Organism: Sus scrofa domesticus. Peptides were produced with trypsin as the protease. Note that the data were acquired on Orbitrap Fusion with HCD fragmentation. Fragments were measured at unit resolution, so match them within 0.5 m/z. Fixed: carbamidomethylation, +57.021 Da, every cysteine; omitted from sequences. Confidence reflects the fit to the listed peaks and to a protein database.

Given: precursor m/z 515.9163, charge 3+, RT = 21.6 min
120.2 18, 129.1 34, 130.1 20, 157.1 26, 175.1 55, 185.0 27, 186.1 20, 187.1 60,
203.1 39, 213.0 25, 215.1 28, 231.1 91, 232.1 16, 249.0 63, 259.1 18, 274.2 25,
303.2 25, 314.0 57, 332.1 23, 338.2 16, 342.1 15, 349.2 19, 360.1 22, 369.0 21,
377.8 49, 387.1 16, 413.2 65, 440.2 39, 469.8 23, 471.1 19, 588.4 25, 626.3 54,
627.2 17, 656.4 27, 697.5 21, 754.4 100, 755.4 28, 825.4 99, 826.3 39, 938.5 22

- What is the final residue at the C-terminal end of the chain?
  Arginine, i.e. R.

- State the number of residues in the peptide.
  Its length is 14 residues.

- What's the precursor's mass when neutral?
  Computed: 1544.727 Da. Method: (m/z − 1.00728) × 3.

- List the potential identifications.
  1. EFTETLAGAGEHQR [confident]

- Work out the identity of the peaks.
  - 175.1: y1
- 303.2: y2
- 440.2: y3
- 626.3: y5
- 697.5: y6
- 349.2: y6^2
- 754.4: y7
- 377.8: y7^2
- 825.4: y8
- 413.2: y8^2
- 938.5: y9
- 469.8: y9^2
- 157.1: y1-H2O
- 259.1: b2-H2O
- 360.1: b3-H2O
- 249.0: a2
- 627.2: y5 isotope
- 755.4: y7 isotope
- 826.3: y8 isotope

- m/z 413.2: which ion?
  The peak at m/z 413.2 is the ion y8^2, which here means the last 8 residues (AGAGEHQR), charge 2+.

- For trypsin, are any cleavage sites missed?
  There are none.

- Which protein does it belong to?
  Serine hydroxymethyltransferase (SHMT1, A0A286ZSR0), residues 609 to 622 (other genes whose proteins hold it: 5).